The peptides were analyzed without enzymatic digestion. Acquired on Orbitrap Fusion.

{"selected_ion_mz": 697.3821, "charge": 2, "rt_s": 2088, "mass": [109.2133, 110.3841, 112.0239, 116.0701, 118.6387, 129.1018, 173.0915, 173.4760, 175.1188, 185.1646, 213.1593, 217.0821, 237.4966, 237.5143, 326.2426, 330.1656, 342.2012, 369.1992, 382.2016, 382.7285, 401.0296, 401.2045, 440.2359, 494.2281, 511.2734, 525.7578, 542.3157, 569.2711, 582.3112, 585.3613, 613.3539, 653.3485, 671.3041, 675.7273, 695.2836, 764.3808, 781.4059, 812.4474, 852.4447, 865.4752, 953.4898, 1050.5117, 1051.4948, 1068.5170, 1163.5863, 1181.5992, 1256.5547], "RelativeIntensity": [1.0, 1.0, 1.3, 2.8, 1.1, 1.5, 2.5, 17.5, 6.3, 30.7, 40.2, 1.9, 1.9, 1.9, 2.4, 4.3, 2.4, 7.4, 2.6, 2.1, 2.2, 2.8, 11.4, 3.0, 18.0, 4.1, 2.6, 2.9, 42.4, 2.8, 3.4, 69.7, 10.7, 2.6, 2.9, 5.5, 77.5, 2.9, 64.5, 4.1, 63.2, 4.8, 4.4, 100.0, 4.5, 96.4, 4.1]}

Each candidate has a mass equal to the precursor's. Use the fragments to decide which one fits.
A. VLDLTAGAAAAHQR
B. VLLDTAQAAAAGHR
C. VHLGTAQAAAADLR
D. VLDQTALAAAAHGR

B, sequence VLLDTAQAAAAGHR.

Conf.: 99%
Marked peaks: 1068.5170 is y_11 | 1181.5992 is y_12 | 781.4059 is y_8 | 653.3485 is y_7 | 852.4447 is y_9 | 953.4898 is y_10 | 582.3112 is y_6 | 213.1593 is b_2 | 185.1646 is a_2 | 511.2734 is y_5 | 440.2359 is y_4 | 369.1992 is y_3 | 175.1188 is y_1 | 764.3808 is y_8-NH3 | 1050.5117 is y_11-H2O | 1163.5863 is y_12-H2O | 1051.4948 is y_11-NH3 | 330.1656 is int. LDT | 525.7578 is y_11-H2O^2 | 865.4752 is b_9-H2O | 613.3539 is b_6 | 812.4474 is b_8 | 401.2045 is int. LDTA | 585.3613 is a_6 | 542.3157 is b_5 | 173.0915 is int. TA | 326.2426 is b_3 | 342.2012 is int. LLD | 217.0821 is int. DT